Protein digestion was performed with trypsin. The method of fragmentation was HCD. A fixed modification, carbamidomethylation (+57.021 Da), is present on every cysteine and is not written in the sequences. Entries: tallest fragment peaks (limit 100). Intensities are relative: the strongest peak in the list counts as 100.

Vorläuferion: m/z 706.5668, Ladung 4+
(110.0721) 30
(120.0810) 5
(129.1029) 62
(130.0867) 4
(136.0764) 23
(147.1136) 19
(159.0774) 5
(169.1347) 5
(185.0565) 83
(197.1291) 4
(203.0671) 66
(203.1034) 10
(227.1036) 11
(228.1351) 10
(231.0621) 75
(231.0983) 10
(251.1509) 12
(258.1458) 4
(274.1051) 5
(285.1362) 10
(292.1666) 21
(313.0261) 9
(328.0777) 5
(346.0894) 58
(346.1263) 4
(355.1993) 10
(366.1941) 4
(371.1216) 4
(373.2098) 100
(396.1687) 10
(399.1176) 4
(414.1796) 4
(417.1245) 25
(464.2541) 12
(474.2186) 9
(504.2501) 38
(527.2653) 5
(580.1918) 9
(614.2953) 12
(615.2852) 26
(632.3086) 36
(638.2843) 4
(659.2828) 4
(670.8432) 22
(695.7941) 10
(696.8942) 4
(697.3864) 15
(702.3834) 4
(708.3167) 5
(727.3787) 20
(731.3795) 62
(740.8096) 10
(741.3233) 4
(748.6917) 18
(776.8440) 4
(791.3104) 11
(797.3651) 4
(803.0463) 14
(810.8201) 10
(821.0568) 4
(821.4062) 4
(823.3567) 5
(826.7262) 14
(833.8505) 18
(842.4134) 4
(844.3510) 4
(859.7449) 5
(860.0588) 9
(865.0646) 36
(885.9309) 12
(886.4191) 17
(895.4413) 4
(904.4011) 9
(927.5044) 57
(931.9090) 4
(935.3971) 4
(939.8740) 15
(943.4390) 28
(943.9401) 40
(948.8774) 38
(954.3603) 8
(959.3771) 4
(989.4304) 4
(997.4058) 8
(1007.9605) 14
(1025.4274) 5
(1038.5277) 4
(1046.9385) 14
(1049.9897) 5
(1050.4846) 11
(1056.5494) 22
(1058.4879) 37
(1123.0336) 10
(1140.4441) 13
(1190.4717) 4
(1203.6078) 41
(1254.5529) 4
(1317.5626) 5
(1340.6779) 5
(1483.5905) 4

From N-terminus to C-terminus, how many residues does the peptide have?
Peptide length = 24 residues.

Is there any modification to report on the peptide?
No modification to report.

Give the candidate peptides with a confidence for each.
DDDAYKTEDSDDIHFEPVVQMPEK (prob. 0.99)

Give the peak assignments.
147.11 (y1), 373.21 (y3), 504.25 (y4), 632.31 (y5), 731.38 (y6), 366.19 (y6^2), 927.50 (y8), 464.25 (y8^2), 1056.55 (y9), 1203.61 (y10), 1340.68 (y11), 670.84 (y11^2), 727.38 (y12^2), 842.41 (y14^2), 885.93 (y15^2), 943.44 (y16^2), 1007.96 (y17^2), 1058.49 (y18^2), 748.69 (y19^3), 803.05 (y20^3), 826.73 (y21^3), 865.06 (y22^3), 231.06 (b2), 346.09 (b3), 417.12 (b4), 580.19 (b5), 1140.44 (b10), 1483.59 (b13), 810.82 (b14^2), 948.88 (b16^2), 997.41 (b17^2), 1046.94 (b18^2), 129.10 (y1-H2O), 130.09 (y1-NH3), 258.15 (y2-H2O), 355.20 (y3-H2O), 614.30 (y5-H2O), 615.29 (y5-NH3), 1038.53 (y9-H2O), 328.08 (b3-H2O), 399.12 (b4-H2O), 396.17 (b7-H2O^2), 939.87 (b16-H2O^2), 203.07 (a2), 169.13 (internal-PV-CO), 197.13 (internal-PV), 203.10 (internal-TE-CO), 227.10 (internal-EP), 228.14 (internal-VQ), 231.10 (internal-TE), 251.15 (internal-IH), 285.14 (internal-HF), 292.17 (internal-YK), 346.13 (internal-TED), 414.18 (internal-HFE), 474.22 (internal-KTED), 527.27 (internal-IHFE), 110.07 (imm H), 120.08 (imm F), 136.08 (imm Y), 943.94 (y16^2 isotope)

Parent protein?
RanBP2-like and GRIP domain-containing protein 3 (RGPD3, A6NKT7), residues 1024 to 1047; it is shared, with other genes numbering 4.

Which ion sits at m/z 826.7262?
The identity of the m/z 826.7262 peak is y21^3: the last 21 residues (AYKTEDSDDIHFEPVVQMPEK), charge 3+.